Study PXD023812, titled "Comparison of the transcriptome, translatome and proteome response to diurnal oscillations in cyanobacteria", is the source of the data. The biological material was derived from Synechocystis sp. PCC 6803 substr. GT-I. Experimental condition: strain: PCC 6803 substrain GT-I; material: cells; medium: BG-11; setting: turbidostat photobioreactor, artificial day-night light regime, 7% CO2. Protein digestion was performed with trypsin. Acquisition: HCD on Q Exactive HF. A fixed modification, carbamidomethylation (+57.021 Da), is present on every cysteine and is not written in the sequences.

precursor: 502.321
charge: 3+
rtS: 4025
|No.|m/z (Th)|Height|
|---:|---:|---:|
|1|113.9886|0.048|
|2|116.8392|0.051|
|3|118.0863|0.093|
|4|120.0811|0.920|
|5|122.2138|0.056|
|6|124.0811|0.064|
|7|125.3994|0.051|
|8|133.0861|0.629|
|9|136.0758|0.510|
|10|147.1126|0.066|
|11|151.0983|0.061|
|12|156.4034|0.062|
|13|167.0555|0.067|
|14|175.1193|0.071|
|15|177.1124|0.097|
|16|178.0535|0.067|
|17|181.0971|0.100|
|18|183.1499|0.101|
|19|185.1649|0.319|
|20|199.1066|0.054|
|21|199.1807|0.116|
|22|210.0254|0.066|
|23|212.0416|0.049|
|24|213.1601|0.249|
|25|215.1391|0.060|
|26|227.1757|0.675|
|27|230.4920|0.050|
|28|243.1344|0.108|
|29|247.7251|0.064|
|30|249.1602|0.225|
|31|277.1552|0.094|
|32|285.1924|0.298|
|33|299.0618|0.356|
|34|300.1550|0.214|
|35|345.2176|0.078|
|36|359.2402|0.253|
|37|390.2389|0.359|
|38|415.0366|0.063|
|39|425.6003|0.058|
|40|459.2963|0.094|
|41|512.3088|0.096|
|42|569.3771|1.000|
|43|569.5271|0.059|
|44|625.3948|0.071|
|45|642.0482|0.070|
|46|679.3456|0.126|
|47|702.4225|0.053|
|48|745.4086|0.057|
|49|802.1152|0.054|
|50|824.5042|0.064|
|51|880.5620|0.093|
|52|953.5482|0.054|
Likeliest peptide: VLELGLPTLPIAIR (very likely)
Formula: C71H125N17O18
Theoretical neutral mass: 1503.9389 Da
Intensity explained: 30%
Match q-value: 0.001
Protein: N(1)-aminopropylagmatine ureohydrolase (speB1, P72703)
Position in protein: 168-181
Measured neutral mass: 1503.941 Da
Residues whose order the peaks leave open: V1-L2, E3-G5, P7-L9, P10-I11, A12-I13
Peak assignments:
y1: 175.1193
y3: 359.2402
y5: 569.3771
y5²⁺: 285.1924
y8: 880.5620
b2: 213.1601
b5: 512.3088
b6: 625.3948
a2: 185.1649
int ELG: 300.1550